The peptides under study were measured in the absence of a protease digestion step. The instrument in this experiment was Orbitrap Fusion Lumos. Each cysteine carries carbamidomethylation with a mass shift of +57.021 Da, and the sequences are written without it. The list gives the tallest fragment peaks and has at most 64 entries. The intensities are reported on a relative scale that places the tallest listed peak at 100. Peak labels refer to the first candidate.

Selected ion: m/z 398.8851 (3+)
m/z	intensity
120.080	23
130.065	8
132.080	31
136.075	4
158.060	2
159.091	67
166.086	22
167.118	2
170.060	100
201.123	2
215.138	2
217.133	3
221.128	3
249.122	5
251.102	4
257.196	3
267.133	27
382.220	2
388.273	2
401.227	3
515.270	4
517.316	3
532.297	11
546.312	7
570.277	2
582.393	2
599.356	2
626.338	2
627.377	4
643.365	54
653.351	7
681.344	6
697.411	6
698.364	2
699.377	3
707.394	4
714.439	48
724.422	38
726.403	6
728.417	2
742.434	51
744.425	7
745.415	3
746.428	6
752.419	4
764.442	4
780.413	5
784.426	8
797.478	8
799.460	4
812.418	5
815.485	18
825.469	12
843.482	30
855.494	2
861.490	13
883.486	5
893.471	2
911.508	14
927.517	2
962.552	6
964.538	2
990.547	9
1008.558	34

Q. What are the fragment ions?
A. y1+ 166.086 | y2+ 267.133 | y6+ 764.442 | y7+ 911.508 | y8+ 1008.558 | y2-H2O+ 249.122 | y6-H2O+ 746.428 | y8-H2O+ 990.547 | b4-NH3+ 570.277 | b6-NH3+ 812.418 | internal PFR 401.227 | internal PFRN 515.270 | internal FRNK 546.312 | internal PFRNK 643.365 | internal PFRNKV 742.434 | imm F 120.080 | imm W 159.091

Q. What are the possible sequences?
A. WPFRNKVTF
Confidence: very high